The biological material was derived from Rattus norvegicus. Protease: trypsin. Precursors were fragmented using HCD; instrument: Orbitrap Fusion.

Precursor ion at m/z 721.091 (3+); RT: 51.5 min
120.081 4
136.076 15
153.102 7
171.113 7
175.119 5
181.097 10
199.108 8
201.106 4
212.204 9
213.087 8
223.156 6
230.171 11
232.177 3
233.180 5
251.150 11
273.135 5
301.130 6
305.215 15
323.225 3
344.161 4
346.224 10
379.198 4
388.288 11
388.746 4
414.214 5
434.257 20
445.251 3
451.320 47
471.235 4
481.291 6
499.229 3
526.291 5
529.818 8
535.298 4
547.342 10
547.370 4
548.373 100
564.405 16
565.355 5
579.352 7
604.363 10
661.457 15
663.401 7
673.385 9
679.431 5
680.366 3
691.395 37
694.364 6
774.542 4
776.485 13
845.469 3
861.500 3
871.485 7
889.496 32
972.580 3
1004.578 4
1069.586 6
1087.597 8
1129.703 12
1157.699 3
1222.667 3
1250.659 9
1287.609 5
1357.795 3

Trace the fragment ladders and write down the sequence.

The precursor at m/z 721.091, charge 3+, has a neutral mass of 2160.251 Da.

y series, reading in from the C-terminus, initial value water plus a proton (19.018):
y1 451.320: +432.302 = K(+304.21)
y2 548.373: +97.053 = P
y3 661.457: +113.084 = L/I
y4 774.542: +113.085 = L/I
From the final y ion to the whole peptide (MH+): 1386.72 = an unresolved gap

b series read N-terminus first; origin at a proton (1.007):
b1 434.257: +433.250 = E with the terminal +304.21
b2 547.342: +113.085 = L/I
b3 604.363: +57.021 = G
b4 691.395: +87.032 = S
b6 889.496: +198.101 = maybe P + T; order not shown
b8 1087.597: +198.101 = maybe P + T; order not shown
b9 1250.659: +163.062 = Y

Across the two ladders, b 1250.659 to the complement of y 774.542: 137.06 = H

Combined: [TMTpro]-ELGS(198.101 Da)(198.101 Da)YHLLPK[TMTpro]. These steps give only the mass of each gap. Leu and Ile weigh the same, so both are written L.

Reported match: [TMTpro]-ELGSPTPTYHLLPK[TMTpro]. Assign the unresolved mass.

PT accounts for the 198.101 gap (calc. 198.100).
PT accounts for the 198.101 gap (calc. 198.100).
Total: 2160.244 Da calculated, 2160.251 Da from the precursor.

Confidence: secure, 99%
Marked peaks: imm(Y) (136.076); int(LG) (171.113); int(PT-H2O) (181.097); int(PT) (199.108); int(HL-CO) (223.156); int(HL) (251.150); int(YH-CO) (273.135); int(YH) (301.130); whole tag (305.215); int(YHL) (414.214); b1 (434.257); y1 (451.320); int(PTYH) (499.229); b2 (547.342); y2 (548.373); y7-H2O++ (579.352); b3 (604.363); y3 (661.457); a4 (663.401); b4-H2O (673.385); b4 (691.395); b10++ (694.364); y4 (774.542); a6 (861.500); b6-H2O (871.485); b6 (889.496); b8-H2O (1069.586); b8 (1087.597); y7-H2O (1157.699); a9 (1222.667); b9 (1250.659)